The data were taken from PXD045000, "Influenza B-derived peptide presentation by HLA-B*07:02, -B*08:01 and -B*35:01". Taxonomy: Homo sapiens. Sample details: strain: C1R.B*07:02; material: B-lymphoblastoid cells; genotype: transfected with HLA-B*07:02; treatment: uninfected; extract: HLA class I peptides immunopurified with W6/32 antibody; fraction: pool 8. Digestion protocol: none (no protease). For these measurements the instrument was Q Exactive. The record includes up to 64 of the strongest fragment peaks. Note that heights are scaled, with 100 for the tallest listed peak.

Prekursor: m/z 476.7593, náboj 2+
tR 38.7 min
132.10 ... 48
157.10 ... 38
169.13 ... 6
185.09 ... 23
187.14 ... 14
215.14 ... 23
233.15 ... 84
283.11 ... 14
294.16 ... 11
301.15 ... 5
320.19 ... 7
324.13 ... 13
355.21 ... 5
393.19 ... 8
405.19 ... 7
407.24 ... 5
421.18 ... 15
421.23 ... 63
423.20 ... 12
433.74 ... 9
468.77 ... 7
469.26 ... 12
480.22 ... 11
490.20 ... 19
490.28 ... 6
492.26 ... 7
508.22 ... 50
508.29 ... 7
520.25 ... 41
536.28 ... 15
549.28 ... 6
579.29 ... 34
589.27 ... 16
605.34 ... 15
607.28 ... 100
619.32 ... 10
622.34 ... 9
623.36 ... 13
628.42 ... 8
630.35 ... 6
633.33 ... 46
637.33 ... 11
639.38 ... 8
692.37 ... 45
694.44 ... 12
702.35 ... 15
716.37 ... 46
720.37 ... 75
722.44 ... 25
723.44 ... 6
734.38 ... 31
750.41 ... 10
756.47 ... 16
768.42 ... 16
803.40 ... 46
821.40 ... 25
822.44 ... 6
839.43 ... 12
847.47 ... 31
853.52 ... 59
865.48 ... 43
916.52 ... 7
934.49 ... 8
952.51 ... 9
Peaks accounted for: 132.10 [y1 +L]; 233.15 [y2 +T]; 639.38 [y6]; 768.42 [y7 +E]; 865.48 [y8 +P]; 185.09 [b2 +SP]; 508.22 [b5 +EGH]; 607.28 [b6 +V]; 720.37 [b7 +L]; 215.14 [y2-18]; 750.41 [y7-18]; 847.47 [y8-18]; 490.20 [b5-18]; 589.27 [b6-18]; 702.35 [b7-18]; 803.40 [b8-18]; 157.10 [a2]; 480.22 [a5]; 579.29 [a6]; 692.37 [a7]; 952.51 [precursor]; 294.16 [int(GHV)]; 324.13 [int(EGH)]; 407.24 [int(GHVL)]; 421.18 [int(PEGH)]; 423.20 [int(EGHV)]; 520.25 [int(PEGHV)]; 633.33 [int(PEGHVL)]
Leading candidate: SPEGHVLTL, 0.99
Mods: none; Elemental formula: C42H69N11O14; Precursor mass error: +1.6 ppm; Bonds covered: 7 of 8; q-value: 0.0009; Organism: Homo sapiens; Observed mass: 951.504 Da; Residues the ladder does not order: G4-H5